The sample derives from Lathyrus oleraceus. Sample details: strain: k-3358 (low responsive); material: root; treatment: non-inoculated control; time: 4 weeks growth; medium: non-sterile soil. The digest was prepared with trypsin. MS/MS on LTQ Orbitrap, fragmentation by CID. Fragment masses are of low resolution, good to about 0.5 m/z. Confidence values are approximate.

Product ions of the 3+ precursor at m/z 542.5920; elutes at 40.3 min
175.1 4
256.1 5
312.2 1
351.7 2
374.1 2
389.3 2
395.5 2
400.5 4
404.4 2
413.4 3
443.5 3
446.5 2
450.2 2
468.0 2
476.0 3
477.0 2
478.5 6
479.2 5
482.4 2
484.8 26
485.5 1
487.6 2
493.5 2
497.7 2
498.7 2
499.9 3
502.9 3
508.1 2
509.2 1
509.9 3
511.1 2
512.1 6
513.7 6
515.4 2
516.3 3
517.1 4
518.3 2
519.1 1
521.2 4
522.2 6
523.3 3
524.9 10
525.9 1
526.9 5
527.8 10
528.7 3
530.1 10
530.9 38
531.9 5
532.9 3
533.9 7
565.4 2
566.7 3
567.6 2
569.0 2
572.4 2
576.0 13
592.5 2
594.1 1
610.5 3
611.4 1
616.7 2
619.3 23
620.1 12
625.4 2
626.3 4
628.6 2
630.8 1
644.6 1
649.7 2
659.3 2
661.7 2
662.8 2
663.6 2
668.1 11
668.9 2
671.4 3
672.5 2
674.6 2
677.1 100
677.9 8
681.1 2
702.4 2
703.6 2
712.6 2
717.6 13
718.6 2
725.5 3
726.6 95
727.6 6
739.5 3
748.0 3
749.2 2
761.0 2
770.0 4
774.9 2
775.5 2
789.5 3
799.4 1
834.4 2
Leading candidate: SSVDSGAHSATNSLHR (prob. 0.99)
PTMs: none
Precursor error: -0.7 ppm
Cleavages seen: 4 of 15
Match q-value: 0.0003
Taxon: Pisum sativum
Stretches of unproven order: S1-V3, G6-T11, N12-R16
Identified fragments:
- b_4, 389.3
- y_14^3+ or b_15^3+, 484.8
- y_11^2+, 576.0
- y_12^2+, 619.3
- y_5, 626.3
- y_13-18^2+ or y_13-17^2+, 668.1
- y_13^2+, 677.1
- y_14^2+ or b_15^2+, 726.6